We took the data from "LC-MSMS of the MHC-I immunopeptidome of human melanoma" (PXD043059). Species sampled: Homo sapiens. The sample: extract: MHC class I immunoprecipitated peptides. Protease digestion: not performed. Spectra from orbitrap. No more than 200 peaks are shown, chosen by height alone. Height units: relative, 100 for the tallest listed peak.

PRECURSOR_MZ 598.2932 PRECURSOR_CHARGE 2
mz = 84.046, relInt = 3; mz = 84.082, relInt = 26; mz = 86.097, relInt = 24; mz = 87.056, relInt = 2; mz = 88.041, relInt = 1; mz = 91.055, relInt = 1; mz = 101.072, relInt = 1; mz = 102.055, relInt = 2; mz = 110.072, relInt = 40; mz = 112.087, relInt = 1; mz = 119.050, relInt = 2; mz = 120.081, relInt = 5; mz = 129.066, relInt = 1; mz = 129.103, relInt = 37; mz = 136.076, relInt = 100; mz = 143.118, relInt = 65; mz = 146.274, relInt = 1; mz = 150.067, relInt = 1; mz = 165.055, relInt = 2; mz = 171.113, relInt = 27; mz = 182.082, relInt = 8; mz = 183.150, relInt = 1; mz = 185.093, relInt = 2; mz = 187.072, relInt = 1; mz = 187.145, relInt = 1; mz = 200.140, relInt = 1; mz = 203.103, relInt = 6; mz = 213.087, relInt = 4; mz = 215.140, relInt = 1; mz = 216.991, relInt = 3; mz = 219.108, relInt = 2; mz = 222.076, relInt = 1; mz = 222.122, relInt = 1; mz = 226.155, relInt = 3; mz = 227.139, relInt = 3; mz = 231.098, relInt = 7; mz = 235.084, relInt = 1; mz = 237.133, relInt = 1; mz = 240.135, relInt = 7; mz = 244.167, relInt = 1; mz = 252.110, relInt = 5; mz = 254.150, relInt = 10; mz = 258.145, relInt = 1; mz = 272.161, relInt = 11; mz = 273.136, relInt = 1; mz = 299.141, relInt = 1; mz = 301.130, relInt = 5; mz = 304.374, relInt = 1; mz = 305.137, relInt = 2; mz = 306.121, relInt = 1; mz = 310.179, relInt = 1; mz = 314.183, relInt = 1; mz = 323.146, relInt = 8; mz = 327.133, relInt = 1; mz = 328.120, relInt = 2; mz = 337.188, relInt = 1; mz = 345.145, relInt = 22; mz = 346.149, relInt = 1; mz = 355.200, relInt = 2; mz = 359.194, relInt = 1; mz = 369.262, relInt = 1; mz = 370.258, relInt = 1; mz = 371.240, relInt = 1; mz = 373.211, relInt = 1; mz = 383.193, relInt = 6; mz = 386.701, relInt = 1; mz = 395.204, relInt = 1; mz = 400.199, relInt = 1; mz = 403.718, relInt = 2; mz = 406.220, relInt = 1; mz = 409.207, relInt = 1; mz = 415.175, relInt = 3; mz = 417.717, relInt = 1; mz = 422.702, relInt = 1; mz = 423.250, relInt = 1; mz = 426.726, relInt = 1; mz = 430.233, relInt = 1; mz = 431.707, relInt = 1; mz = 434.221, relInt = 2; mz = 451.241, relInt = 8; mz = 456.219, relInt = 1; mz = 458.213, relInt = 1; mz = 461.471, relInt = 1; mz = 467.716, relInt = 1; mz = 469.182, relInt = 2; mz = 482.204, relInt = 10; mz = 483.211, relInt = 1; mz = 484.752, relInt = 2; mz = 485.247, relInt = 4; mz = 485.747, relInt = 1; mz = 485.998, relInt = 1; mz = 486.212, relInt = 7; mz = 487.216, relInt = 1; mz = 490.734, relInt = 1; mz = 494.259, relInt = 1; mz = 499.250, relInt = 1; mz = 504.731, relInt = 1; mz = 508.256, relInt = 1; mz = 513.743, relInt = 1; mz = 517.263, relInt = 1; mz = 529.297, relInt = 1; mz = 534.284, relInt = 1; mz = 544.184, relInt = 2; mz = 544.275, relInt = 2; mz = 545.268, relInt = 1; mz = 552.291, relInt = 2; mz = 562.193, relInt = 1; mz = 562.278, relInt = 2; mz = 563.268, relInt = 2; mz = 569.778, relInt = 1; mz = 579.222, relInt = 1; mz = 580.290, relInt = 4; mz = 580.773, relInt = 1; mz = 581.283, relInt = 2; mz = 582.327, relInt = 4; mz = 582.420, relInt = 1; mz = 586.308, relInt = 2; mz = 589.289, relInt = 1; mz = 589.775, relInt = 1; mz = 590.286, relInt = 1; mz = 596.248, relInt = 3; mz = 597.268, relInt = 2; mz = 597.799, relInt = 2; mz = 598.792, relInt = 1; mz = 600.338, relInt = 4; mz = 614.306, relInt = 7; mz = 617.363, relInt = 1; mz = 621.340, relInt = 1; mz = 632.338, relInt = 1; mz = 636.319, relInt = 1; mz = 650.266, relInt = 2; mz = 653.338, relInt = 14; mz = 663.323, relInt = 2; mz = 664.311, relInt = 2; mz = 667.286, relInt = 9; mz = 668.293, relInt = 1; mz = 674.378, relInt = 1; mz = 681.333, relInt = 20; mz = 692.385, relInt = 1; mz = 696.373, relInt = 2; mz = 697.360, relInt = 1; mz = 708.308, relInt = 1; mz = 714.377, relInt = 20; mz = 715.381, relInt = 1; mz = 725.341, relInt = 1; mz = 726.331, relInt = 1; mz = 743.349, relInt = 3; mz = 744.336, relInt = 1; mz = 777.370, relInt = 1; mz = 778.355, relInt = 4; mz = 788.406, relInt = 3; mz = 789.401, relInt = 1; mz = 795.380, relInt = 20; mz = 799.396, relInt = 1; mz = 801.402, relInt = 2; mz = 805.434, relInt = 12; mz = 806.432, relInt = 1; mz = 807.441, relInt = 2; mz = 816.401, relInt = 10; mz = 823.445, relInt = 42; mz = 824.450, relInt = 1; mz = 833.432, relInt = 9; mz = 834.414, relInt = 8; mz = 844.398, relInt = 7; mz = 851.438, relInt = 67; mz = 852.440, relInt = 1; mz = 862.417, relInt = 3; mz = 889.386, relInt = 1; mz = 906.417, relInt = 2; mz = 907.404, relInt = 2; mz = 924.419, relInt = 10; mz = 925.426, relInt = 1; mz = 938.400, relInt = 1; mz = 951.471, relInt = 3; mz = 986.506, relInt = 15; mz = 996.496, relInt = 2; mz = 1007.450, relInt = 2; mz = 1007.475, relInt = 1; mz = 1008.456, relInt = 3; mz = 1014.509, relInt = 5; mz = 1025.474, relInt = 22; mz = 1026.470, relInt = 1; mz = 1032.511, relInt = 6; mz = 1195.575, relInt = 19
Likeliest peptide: GLTEKANHYY
Posterior probability: 99%
Molecular formula: C54H78N14O17; Theoretical neutral mass: 1194.5669 Da; Error: +4.1 ppm; Explained intensity: 74%; Backbone bonds with an ion: 9 of 9; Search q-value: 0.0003; Protein match: Integrator complex subunit 11 (INTS11, Q5TA45); Protein positions: 270-279; Taxon: Homo sapiens; Measured neutral mass: 1194.572 Da; Residues whose order the peaks leave open: none
Marked peaks: 182.082 y1, 345.145 y2, 482.204 y3, 596.248 y4, 667.286 y5, 795.380 y6, 924.419 y7, 1025.474 y8, 569.778 y9++, 171.113 b2, 272.161 b3, 529.297 b5, 600.338 b6, 714.377 b7, 851.438 b8, 1014.509 b9, 327.133 y2-H2O, 579.222 y4-NH3, 778.355 y6-NH3, 906.417 y7-H2O, 907.404 y7-NH3, 504.731 y8-NH3++, 254.150 b3-H2O, 383.193 b4-H2O, 582.327 b6-H2O, 696.373 b7-H2O, 697.360 b7-NH3, 833.432 b8-H2O, 834.414 b8-NH3, 996.496 b9-H2O, 143.118 a2, 244.167 a3, 823.445 a8, 986.506 a9, 589.289 p-H2O++, 589.775 p-NH3++, 1195.575 p, 187.145 internal LT-CO, 200.140 internal KA, 203.103 internal TE-CO, 213.087 internal TE-H2O, 215.140 internal LT, 231.098 internal TE, 240.135 internal EK-H2O, 252.110 internal NH, 258.145 internal EK, 273.136 internal HY-CO, 301.130 internal HY, 314.183 internal KAN, 323.146 internal ANH, 359.194 internal TEK, 415.175 internal NHY, 430.233 internal TEKA, 451.241 internal KANH, 486.212 internal ANHY, 84.046 imm E-H2O, 84.082 imm K-NH3, 86.097 imm L/I, 87.056 imm N, 102.055 imm E, 110.072 imm H, 136.076 imm Y, 346.149 y2 M+1, 483.211 y3 M+1, 487.216 internal ANHY M+1, 668.293 y5 M+1, 715.381 b7 M+1, 824.450 a8 M+1, 852.440 b8 M+1, 925.426 y7 M+1, 1026.470 y8 M+1